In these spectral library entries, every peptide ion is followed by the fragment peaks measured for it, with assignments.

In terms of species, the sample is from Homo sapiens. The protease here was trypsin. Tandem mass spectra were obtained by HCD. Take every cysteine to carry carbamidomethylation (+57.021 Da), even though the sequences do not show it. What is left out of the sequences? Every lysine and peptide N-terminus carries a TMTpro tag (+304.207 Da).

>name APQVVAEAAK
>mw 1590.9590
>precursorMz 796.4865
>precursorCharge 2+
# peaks
120.080,3%
136.075,4%
175.119,7%
198.123,4% "internal PQ-CO"
200.091,3%
226.118,32% "internal PQ"
227.842,20%
230.170,20%
232.176,5%
233.179,7%
271.128,8%
272.124,3% "internal AEA"
304.230,4%
305.213,28% "cleaved tag"
323.224,12%
325.186,21% "internal PQV"
348.255,29% "a1"
370.196,3%
375.248,3%
376.250,100% "b1"
388.287,4%
396.223,3%
396.259,4%
424.254,11% "internal PQVV"
451.318,28% "y1"
495.292,6% "internal PQVVA"
522.356,18% "y2"
573.365,4% "a3"
579.378,5%
593.393,22% "y3"
601.361,18% "b3"
608.863,5% "y9²⁺"
624.334,5% "internal PQVVAE"
672.434,8% "a4"
695.369,3%
700.430,22% "b4"
718.366,3%
722.434,18% "y4"
766.406,4%
774.379,3%
774.882,9%
793.471,35% "y5"
799.497,19% "b5"
870.534,13% "b6"
874.400,7%
892.540,23% "y6"
991.610,9% "y7"
999.574,13% "b7"
1055.585,4%
1070.612,7% "b8"
1113.099,4%
1114.600,3%
1115.605,3%
1141.651,7% "b9"
1198.712,4% "y9-H2O"
1216.718,55% "y9"
1287.755,6%
1362.798,5%
1388.621,4%
1429.841,7%
1430.827,21%
1431.827,22%
1434.838,13%
1436.844,21%
$$$$
Certainty: 99%

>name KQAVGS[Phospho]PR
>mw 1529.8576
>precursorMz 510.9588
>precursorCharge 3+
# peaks
140.081,4%
158.092,6% "y1-NH3"
175.118,38% "y1"
196.108,5%
224.102,3%
227.840,8%
230.169,7%
233.180,2%
254.160,3% "y2-H2O"
255.144,9% "y2-NH3"
272.171,100% "y2"
305.213,4% "cleaved tag"
324.166,3%
338.181,2%
341.192,3% "y3-H3PO4"
369.261,3% "b1²⁺"
381.188,3%
398.213,6% "y4-H3PO4"
419.293,3%
433.290,5% "b2²⁺"
454.810,5%
468.809,10% "b3²⁺"
472.297,3%
477.965,4%
478.299,96% "precursor-H3PO4³⁺"
484.303,15%
497.281,2% "y5-H3PO4"
504.345,4%
518.342,14% "b4²⁺"
546.853,5% "b5²⁺"
568.317,4% "y6-H3PO4"
580.862,3%
581.364,42% "b6-H3PO4²⁺"
590.369,11%
602.365,4%
627.866,3%
630.877,3%
635.882,5%
636.379,22%
636.877,27%
638.382,14%
638.883,24%
639.386,34%
645.384,2%
645.883,4%
647.387,3%
648.391,5%
685.864,4%
696.375,4% "y7-H3PO4"
1000.586,4%
1001.582,5%
1004.594,3%
1005.596,3%
1006.601,6%
1093.580,2%
1108.620,4%
1110.612,12%
1112.606,11%
1116.633,4%
1118.631,7%
1120.635,9%
1122.646,11%
1124.646,11%
1150.638,3%
$$$$
Certainty: 99%

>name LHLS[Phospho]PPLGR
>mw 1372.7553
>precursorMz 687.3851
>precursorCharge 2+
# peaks
120.080,7%
136.075,3%
155.081,3%
157.097,4%
158.092,3% "y1-NH3"
167.081,7%
175.119,11% "y1"
183.149,4%
185.092,2%
195.076,4%
227.845,5%
230.170,5%
233.180,3%
251.150,3% "internal HL"
279.133,18%
290.160,2%
305.214,10% "cleaved tag"
323.224,6%
382.244,4%
383.228,4%
388.287,4%
390.302,7% "a1"
403.764,4%
417.761,3% "b5-H3PO4²⁺"
418.297,16% "b1"
425.250,4% "y4-NH3"
440.282,2%
442.276,4% "y4"
451.319,6%
479.296,6%
489.832,5%
521.317,4%
522.302,6% "y5-NH3"
527.361,4% "a2"
539.328,52% "y5"
546.374,3%
548.371,6%
555.356,10% "b2"
588.404,3%
608.350,4% "y6-H3PO4"
610.895,4%
629.390,4%
629.883,4%
638.395,100% "precursor-H3PO4²⁺"
647.400,28%
659.438,3%
668.439,3% "b3"
675.416,6%
716.935,5%
721.432,5% "y7-H3PO4"
725.940,8%
737.461,25% "b4-H3PO4"
755.471,4%
845.503,2%
858.492,8% "y8-H3PO4"
971.576,2%
1113.651,4%
1114.646,11%
1115.646,11%
1118.656,9%
1120.662,12%
1132.656,3%
1137.669,3%
1138.673,4%
$$$$
Certainty: 99%

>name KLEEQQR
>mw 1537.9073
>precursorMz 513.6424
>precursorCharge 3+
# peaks
158.092,11% "y1-NH3"
175.119,44% "y1"
227.842,15%
230.170,12%
233.180,6%
240.097,7%
286.150,9% "y2-NH3"
303.177,6% "y2"
305.213,8% "cleaved tag"
369.261,15% "b1²⁺"
380.156,4%
388.287,7%
396.198,4%
425.802,9% "b2²⁺"
431.235,25% "y3"
451.318,4%
490.324,19% "b3²⁺"
507.967,5% "precursor-NH3³⁺"
554.845,20% "b4²⁺"
560.277,26% "y4"
563.358,5%
617.855,7%
618.874,12% "b5²⁺"
653.871,5%
654.374,6%
655.377,12%
680.880,8%
683.386,5%
683.886,9%
688.895,24%
689.320,9% "y5"
689.392,70%
689.891,100%
691.396,62%
691.897,81%
692.399,94%
703.389,6%
705.894,7%
706.898,8%
802.403,18% "y6"
1145.598,4%
1154.626,4%
1155.628,5%
1199.612,7%
1200.615,8%
1208.640,5%
1211.652,9%
1214.647,18%
1216.639,45%
1218.637,37%
1222.660,16%
1224.658,29%
1226.665,36%
1228.674,50%
1230.673,38%
1242.639,5%
1244.629,7%
1247.636,10%
1249.634,4%
1252.660,7%
1254.658,9%
1256.662,6%
1257.670,7%
1259.671,7%
$$$$
Certainty: 99%

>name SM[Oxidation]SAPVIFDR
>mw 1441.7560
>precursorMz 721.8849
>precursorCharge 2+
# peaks
120.080,52% "immonium F"
169.133,4%
175.119,25% "y1"
177.102,7%
186.123,5%
197.128,6%
227.840,5%
230.170,8%
233.179,3%
262.118,3%
270.108,5%
273.119,3% "y2-NH3"
305.213,5% "cleaved tag"
323.224,19%
364.250,8% "a1"
384.151,8%
392.245,3% "b1"
420.187,5% "y3-NH3"
451.319,33%
491.313,3%
507.260,3%
550.387,12%
585.779,4%
612.667,4%
620.356,6%
633.352,7% "b4-CH4SO"
633.999,4%
636.346,5%
647.403,4%
657.679,8%
658.013,3%
664.429,8%
667.872,3%
674.040,5%
689.884,100% "precursor-CH4SO²⁺"
695.373,9%
695.708,5%
697.349,4% "b4"
703.395,3%
714.371,4%
744.401,6%
746.417,5% "y6"
767.390,3%
801.754,3%
817.454,9% "y7"
823.087,4%
823.420,3%
829.473,5% "b6-CH4SO"
840.452,4%
904.490,6% "y8"
912.454,6%
961.506,9%
987.522,4% "y9-CH4SO"
1149.599,4%
1204.656,4% "b9-CH4SO"
1216.630,8%
1217.626,17%
1218.626,19%
1221.634,13%
1223.641,13%
1281.622,4%
1282.618,5%
1285.634,3%
1287.639,3%
$$$$
Certainty: 99%

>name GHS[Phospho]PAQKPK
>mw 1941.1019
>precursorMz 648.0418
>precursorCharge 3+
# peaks
179.169,4%
227.842,10%
230.170,15%
232.176,4%
233.180,9%
305.213,18% "cleaved tag"
362.235,14% "b1"
388.287,13%
451.318,7% "y1"
471.298,8% "a2"
490.839,8% "y3²⁺"
499.293,14% "b2"
548.371,62% "y2"
554.868,6% "y4²⁺"
568.315,60% "b3-H3PO4"
586.325,14%
609.376,5%
609.714,6%
615.381,57% "precursor-H3PO4³⁺"
615.715,100% "precursor-H3PO4³⁺ 13C"
621.385,34%
621.719,58%
634.886,4%
638.914,35% "y6²⁺"
639.415,36% "y6²⁺ 13C"
657.891,7%
665.368,4% "b4-H3PO4"
673.424,5% "y7-H3PO4²⁺"
697.874,6% "b7²⁺"
701.462,4%
729.455,10% "internal PAQK"
736.404,4% "b5-H3PO4"
742.456,4%
807.985,4%
835.997,4%
836.503,5%
836.997,6%
841.508,6%
842.002,17%
842.500,38%
845.007,29%
845.509,33%
851.008,7%
851.506,11%
853.510,7%
854.013,9%
854.514,14%
857.502,5%
860.006,4%
864.462,7% "b6-H3PO4"
882.474,6%
890.989,4%
891.489,9%
894.497,7%
980.672,4% "y3"
1115.689,6%
1116.685,7%
1120.697,6%
1122.702,6%
1136.627,3%
1142.648,4%
1521.857,8%
1531.883,4%
1533.889,7%
$$$$
Certainty: 99%